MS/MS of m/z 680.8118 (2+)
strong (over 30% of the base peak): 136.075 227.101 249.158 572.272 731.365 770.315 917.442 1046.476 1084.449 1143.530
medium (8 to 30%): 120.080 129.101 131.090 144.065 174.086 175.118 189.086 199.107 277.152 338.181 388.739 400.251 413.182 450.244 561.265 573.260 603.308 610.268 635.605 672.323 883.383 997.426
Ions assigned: y_1 +R at 175.118, y_3 +QF at 450.244, y_4 +C[Carbamidomethyl] at 610.268, y_5 +C[Carbamidomethyl] at 770.315, y_6 +L at 883.383, y_7 +N at 997.426, y_8 +S at 1084.449, b_2 +LY at 277.152, a_2 at 249.158, imm(F) at 120.080, imm(Y) at 136.075
Peptide matches:
  LYSNLC[Carbamidomethyl]C[Carbamidomethyl]QFR (prob. 99%)
Calculated monoisotopic mass: 1359.6064 Da
Error: +2.0 ppm
Residues whose order the peaks leave open: L1-Y2, Q8-F9

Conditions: Enzyme used for proteolysis: trypsin. The measurements used Orbitrap Exploris 480 as the mass spectrometer and HCD for fragmentation.